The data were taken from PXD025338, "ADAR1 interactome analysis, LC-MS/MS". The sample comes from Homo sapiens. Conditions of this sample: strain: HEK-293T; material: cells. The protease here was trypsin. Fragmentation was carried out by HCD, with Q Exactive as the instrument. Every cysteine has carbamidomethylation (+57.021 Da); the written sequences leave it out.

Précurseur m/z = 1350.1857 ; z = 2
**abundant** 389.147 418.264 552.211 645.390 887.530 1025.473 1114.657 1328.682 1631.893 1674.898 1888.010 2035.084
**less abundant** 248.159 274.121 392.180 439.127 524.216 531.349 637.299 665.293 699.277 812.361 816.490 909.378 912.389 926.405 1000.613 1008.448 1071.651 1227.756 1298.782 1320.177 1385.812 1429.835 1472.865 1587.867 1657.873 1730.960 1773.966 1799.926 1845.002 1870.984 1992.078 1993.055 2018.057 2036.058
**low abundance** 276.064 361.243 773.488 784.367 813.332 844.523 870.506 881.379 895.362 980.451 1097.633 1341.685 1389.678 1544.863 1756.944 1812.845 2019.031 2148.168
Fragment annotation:
- 248.159: y2
- 274.121: b2
- 276.064: CD internal
- 361.243: y3
- 389.147: b3
- 392.180: DYL internal
- 418.264: y4
- 439.127: CDY internal
- 524.216: a4
- 531.349: y5
- 552.211: b4
- 637.299: a5
- 645.390: y6
- 665.293: b5
- 784.367: a6
- 812.361: b6
- 816.490: y7
- 870.506: y8-NH3
- 887.530: y8
- 909.378: b7-NH3
- 926.405: b7
- 1000.613: y9
- 1008.448: b8-NH3
- 1025.473: b8
- 1097.633: y10-NH3
- 1114.657: y10
- 1298.782: y12
- 1385.812: y13
- 1587.867: y15
- 1657.873: y16-NH3
- 1674.898: y16
- 1756.944: y17-NH3
- 1773.966: y17
- 1812.845: b16
- 1870.984: y18-NH3
- 1888.010: y18
- 2018.057: y19-NH3
- 2035.084: y19
- 2148.168: y20
Best match: ICDYLFNVSDSSALNLAK[Carbamyl]NIGLTK, 90%
Molecular formula: C118H191N31O39S
Precursor mass error: -2.5 ppm
Share of listed intensity explained: 71%
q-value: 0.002
Protein match: Double-stranded RNA-specific adenosine deaminase (ADAR, P55265)
Location: 303-326
Organism: Homo sapiens
Neutral mass: 2698.357 Da
Residues whose order the peaks leave open: I1-C2, D10-S11, A13-L14, T23-K24